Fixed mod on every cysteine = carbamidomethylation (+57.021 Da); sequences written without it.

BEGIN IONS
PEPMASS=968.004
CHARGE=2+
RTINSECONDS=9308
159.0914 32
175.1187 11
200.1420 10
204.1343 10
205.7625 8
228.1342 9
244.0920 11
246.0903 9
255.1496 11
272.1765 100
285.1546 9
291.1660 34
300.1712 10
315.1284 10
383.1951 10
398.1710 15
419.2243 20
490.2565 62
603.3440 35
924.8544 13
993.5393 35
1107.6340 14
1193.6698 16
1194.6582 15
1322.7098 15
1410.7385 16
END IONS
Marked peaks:
- 204.1343: y2 +GK
- 291.1660: y3 +S
- 419.2243: y5 +GA
- 490.2565: y6 +A
- 603.3440: y7 +I
- 993.5393: y10 +NLY
- 1193.6698: y12 +SL
- 300.1712: b2 +WI
- 272.1765: a2
- 228.1342: internal-LN
- 244.0920: internal-DQ
- 315.1284: internal-DQA
- 159.0914: immonium W
Suggested sequence: WIDQAQSLNLYIAGASGK
Probability correct: 90%
Modified residues: none; Explained intensity: 71%; Backbone bonds with an ion: 8 of 17; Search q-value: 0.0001; Organism: Pseudomonas aeruginosa; Measured neutral mass: 1933.993 Da; Residues whose order the peaks leave open: W1-I2, D3-Q6, S7-L8, N9-Y11, G14-A15, G17-K18

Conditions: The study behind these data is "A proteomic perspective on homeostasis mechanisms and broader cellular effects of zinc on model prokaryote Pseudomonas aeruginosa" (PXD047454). Biological source: Pseudomonas aeruginosa PAO1. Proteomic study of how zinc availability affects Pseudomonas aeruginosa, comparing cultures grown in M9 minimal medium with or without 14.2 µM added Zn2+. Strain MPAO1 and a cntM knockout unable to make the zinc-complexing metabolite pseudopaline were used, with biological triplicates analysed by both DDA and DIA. Recorded for this sample: material: cells; medium: M9 minimal medium; time: 16 h (mid-log phase). The protein sample was treated with trypsin for digestion. What were the spectra measured on? Q Exactive.